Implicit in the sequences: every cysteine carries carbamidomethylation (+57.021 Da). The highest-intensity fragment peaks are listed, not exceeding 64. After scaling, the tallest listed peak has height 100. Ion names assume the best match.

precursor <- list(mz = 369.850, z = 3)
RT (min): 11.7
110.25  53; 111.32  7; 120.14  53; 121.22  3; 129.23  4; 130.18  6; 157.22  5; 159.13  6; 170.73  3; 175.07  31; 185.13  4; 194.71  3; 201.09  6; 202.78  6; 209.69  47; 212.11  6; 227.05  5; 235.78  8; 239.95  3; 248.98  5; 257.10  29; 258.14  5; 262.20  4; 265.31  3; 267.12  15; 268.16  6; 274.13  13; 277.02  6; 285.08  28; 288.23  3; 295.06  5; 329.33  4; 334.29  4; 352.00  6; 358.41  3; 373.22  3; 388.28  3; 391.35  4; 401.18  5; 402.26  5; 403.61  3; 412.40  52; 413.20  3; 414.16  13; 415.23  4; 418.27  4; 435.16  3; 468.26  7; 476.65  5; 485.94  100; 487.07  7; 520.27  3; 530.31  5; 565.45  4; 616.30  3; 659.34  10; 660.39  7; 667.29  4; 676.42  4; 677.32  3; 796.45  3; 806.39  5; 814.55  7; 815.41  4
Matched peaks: 175.07 (y1+ +R), 418.27 (y3+ +SR), 209.69 (y3++), 274.13 (y4++ +E), 676.42 (y5+ +E), 412.40 (y6++ +F), 485.94 (y7++ +F), 285.08 (b2+ +HF), 659.34 (y5-NH3+), 267.12 (b2-H2O+), 414.16 (b3-H2O+), 257.10 (a2+), 110.25 (imm(H)), 120.14 (imm(F)), 415.23 (b3-H2O+ M+1)
Possible peptides: {"HFFEESRR": 0.99}
Modifications: none
Molecular formula: C49H70N16O14
Calculated mass: 1106.5257 Da
Matched intensity: 66%
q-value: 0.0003
Measured neutral mass: 1106.528 Da
Stretches of unproven order: S6-R7

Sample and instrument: Sample species: Methylorubrum extorquens PA1. Sample details: strain: PA1; material: bacterial cells. The protein sample was treated with trypsin for digestion. Recorded with HCD fragmentation (instrument: Orbitrap Fusion). Fragment tolerance: 0.5 m/z.